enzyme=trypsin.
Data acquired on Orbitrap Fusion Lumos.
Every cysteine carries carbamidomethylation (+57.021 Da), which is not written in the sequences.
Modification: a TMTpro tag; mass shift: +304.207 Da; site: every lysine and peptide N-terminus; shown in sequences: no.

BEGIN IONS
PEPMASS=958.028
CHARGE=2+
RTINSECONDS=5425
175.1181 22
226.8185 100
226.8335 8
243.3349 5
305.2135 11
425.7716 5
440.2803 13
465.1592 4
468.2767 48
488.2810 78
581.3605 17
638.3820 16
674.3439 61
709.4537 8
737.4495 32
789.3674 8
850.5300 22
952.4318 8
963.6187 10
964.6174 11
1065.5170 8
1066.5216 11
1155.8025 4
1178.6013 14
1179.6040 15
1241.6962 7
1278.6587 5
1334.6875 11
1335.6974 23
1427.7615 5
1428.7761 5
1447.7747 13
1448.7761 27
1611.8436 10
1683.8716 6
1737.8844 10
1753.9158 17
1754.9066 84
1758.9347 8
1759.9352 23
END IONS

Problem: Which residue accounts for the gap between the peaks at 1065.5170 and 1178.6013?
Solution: The difference is 113.0843, which corresponds to leucine or isoleucine (L/I), residue mass 113.0841.

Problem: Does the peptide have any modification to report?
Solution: No.

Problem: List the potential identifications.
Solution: YLGVLLYDADAIER
Assignment confidence: confident
Close rivals: none close

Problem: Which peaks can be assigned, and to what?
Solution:
y4 488.2810
y6 674.3439
b1 468.2767
b4 737.4495
y1 175.1181
b5 850.5300
b2 581.3605
b3 638.3820
y10 M+1 1179.6040
y10 1178.6013
a1 440.2803
y13 1447.7747
b6 M+1 964.6174
whole tag 305.2135
y9 M+1 1066.5216
y12 1334.6875
b6 963.6187
y9 1065.5170
a4 709.4537
y8 952.4318
y7 789.3674
b8 1241.6962
b10 M+1 1428.7761
b10 1427.7615
internal YDAD 465.1592

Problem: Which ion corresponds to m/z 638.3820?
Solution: That peak, m/z 638.3820, is b3: the first 3 residues (YLG), charge 1+.

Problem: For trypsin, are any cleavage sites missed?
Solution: Missed cleavages: none.

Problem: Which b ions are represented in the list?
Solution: b1, b2, b3, b4, b5, b6, b8 and b10.

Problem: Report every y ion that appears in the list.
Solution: y1, y4, y6, y7, y8, y9, y10, y12 and y13.